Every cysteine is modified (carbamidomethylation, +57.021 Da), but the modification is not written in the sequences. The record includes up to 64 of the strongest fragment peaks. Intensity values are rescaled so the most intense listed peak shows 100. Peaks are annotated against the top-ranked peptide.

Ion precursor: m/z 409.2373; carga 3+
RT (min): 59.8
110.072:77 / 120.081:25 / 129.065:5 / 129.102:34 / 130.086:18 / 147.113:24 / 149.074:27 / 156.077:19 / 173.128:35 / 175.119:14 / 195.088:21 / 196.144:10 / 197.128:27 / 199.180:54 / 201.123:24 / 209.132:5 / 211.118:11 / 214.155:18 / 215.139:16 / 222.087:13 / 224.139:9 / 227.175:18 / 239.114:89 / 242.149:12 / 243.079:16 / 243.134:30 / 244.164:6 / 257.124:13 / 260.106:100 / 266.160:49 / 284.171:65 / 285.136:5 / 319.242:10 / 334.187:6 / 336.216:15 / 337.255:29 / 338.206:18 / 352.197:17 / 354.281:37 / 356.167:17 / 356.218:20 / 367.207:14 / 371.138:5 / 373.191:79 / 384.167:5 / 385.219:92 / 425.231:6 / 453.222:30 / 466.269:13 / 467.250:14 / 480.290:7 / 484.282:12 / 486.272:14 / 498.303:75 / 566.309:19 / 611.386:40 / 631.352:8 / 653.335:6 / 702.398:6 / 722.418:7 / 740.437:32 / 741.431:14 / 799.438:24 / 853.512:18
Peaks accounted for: [(110.072, "immonium H"), (129.102, "y1-18"), (130.086, "y1-17"), (147.113, "y1"), (197.128, "internal-IT-18"), (199.180, "internal-LL-28"), (211.118, "internal-TH-28"), (214.155, "internal-QL-28"), (215.139, "internal-IT"), (227.175, "internal-LL"), (239.114, "internal-TH"), (242.149, "internal-QL"), (243.079, "b2-17"), (243.134, "internal-LE"), (260.106, "b2"), (266.160, "y2-18"), (284.171, "y2"), (334.187, "internal-ITH-18"), (338.206, "internal-LLE-18"), (352.197, "internal-ITH"), (356.167, "b3-17"), (356.218, "internal-LLE"), (367.207, "y3-18"), (373.191, "b3"), (385.219, "y3"), (480.290, "y4-18"), (486.272, "b4"), (498.303, "y4"), (611.386, "y5"), (722.418, "y6-18"), (853.512, "y7")]
Rank 1: MQLLEIITHK
Assignment confidence: high
PTMs: none
Calculated mass: 1224.6900 Da
Precursor error: +0.0 ppm
Share of listed intensity explained: 68%
Protein: Trifunctional enzyme subunit alpha, mitochondrial (410325, A0A7M7R7K7)
Protein positions: 508-517
Organism: Apis mellifera

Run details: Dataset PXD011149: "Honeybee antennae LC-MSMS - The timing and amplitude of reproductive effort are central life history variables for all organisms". The sample derives from Apis mellifera. Cleaved with trypsin. Mass spectrometer: Q Exactive.